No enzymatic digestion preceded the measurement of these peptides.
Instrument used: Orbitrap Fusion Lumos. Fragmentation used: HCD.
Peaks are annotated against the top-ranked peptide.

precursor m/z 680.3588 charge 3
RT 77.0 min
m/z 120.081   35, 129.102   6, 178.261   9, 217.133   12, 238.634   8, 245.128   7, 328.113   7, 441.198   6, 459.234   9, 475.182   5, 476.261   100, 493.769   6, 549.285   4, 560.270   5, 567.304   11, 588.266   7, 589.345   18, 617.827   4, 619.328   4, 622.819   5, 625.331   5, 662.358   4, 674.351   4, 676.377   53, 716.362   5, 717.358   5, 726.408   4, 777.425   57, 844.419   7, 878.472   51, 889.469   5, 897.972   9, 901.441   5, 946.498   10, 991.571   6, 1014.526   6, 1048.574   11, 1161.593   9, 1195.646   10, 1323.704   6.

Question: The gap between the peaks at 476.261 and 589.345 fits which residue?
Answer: Between the peaks lies a gap of 113.084, matching leucine or isoleucine (L/I), for which the residue mass is 113.084.

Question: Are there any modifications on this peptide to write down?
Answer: No modifications to list.

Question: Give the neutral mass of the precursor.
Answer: It comes to 2038.055 Da, via (m/z − 1.00728) × 3.

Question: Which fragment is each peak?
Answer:
ion	m/z
y4	476.26
y4++	238.63
y5 +I	589.35
y6 +S	676.38
y7 +T	777.43
y8 +T	878.47
y10 +GL	1048.57
y11 +F	1195.65
y12 +Q	1323.70
y12++	662.36
y13++ +K	726.41
y16++ +DDL	897.97
y17++ +P	946.50
b2 +FP	245.13
b4 +DD	475.18
b5 +L	588.27
b6 +K	716.36
b7 +Q	844.42
b10 +FGL	1161.59
y4-NH3	459.23
b11-H2O++	622.82
a2	217.13
a5	560.27
precursor-H2O+++	674.35
internal-PDD	328.11
internal-PDDL	441.20
F immonium	120.08

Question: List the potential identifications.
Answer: FPDDLKQFGLTTSIPFRG [99%]

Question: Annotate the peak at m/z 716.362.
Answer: The ion b6 accounts for m/z 716.362: the first 6 residues (FPDDLK), charge 1+.

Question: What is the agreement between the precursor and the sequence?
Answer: The calculated m/z is 680.3581, so the error is +1.1 ppm.